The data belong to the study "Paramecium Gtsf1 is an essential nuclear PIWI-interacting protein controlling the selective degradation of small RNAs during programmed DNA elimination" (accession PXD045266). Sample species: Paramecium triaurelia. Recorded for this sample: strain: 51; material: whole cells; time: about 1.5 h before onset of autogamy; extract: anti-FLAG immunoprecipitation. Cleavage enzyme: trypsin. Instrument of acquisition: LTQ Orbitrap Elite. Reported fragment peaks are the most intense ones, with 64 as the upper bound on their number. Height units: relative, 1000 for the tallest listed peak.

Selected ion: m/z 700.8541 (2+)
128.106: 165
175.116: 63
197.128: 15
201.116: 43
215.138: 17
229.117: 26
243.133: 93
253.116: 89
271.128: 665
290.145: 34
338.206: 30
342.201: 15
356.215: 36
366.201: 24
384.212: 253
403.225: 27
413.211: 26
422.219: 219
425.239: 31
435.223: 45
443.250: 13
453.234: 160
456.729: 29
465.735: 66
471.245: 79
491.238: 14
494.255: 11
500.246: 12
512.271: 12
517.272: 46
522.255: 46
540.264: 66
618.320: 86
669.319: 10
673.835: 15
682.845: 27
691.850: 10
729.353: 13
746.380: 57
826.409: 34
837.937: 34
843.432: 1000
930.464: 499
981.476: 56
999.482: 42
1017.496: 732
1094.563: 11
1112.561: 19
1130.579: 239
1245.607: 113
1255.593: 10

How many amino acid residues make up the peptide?
The peptide has 12 residues.

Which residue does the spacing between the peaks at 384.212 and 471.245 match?
The difference is 87.033, which corresponds to serine (S), residue mass 87.032.

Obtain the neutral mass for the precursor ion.
1399.694 Da, obtained as 2 × (m/z − 1.00728).

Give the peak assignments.
175.116 -> y(1) +R; 290.145 -> y(2) +D; 403.225 -> y(3) +L; 517.272 -> y(4) +N; 618.320 -> y(5) +T; 746.380 -> y(6) +Q; 843.432 -> y(7) +P; 422.219 -> y(7)^2+; 930.464 -> y(8) +S; 465.735 -> y(8)^2+; 1017.496 -> y(9) +S; 1130.579 -> y(10) +L; 1245.607 -> y(11) +D; 271.128 -> b(2) +(ac)-LD; 384.212 -> b(3) +L; 471.245 -> b(4) +S; 500.246 -> y(4)-NH3; 729.353 -> y(6)-NH3; 826.409 -> y(7)-NH3; 413.211 -> y(7)-H2O^2+; 456.729 -> y(8)-H2O^2+; 999.482 -> y(9)-H2O; 1112.561 -> y(10)-H2O; 253.116 -> b(2)-H2O; 366.201 -> b(3)-H2O; 453.234 -> b(4)-H2O; 540.264 -> b(5)-H2O; 128.106 -> a(1); 243.133 -> a(2); 356.215 -> a(3); 443.250 -> a(4); 691.850 -> p-H2O^2+; 229.117 -> internal-DL; 669.319 -> internal-PQTNLD

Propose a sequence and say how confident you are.
  (ac)-LDLSSPQTNLDR, strong